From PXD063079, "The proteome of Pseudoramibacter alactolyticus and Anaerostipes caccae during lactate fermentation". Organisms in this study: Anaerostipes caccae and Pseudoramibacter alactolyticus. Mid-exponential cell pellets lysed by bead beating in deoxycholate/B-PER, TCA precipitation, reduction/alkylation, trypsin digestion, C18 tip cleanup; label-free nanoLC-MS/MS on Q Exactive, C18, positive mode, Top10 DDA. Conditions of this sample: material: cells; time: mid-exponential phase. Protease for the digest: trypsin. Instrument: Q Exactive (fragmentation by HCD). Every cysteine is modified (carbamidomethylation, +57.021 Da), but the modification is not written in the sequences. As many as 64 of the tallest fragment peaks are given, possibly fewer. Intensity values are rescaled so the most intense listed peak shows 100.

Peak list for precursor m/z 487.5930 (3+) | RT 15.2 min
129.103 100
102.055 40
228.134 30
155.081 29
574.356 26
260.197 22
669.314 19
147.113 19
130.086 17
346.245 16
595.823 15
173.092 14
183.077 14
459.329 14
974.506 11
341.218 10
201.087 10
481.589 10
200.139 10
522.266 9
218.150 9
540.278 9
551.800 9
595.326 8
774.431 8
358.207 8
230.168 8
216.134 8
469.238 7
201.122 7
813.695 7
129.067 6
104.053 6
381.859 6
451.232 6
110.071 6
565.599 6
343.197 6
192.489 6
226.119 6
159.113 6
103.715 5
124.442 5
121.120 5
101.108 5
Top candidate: EAASKAEAEDIKAK
Reliability: 99%
Competing matches: n/a
Precursor error: +3.6 ppm
Share of listed intensity explained: 68%
Bonds covered: 10 of 13
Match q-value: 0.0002
Neutral mass: 1459.757 Da
Order not fixed by the main ion series: E1-A2, A6-E7, A8-E9
Fragment ions: 147.113: y1 +K, 218.150: y2 +A, 346.245: y3 +K, 459.329: y4 +I, 230.168: y4^2+, 574.356: y5 +D, 774.431: y7 +AE, 974.506: y9 +AE, 551.800: y10^2+ +K, 595.326: y11^2+ +S, 201.087: b2 +EA, 129.103: y1-18, 130.086: y1-17, 200.139: y2-18, 201.122: y2-17, 343.197: y6-18^2+, 183.077: b2-18, 469.238: b5-18, 540.278: b6-18, 669.314: b7-18, 102.055: a1, 173.092: a2, 481.589: precursor-18^3+, 216.134: SK internal, 358.207: AASK internal, 101.108: imm. K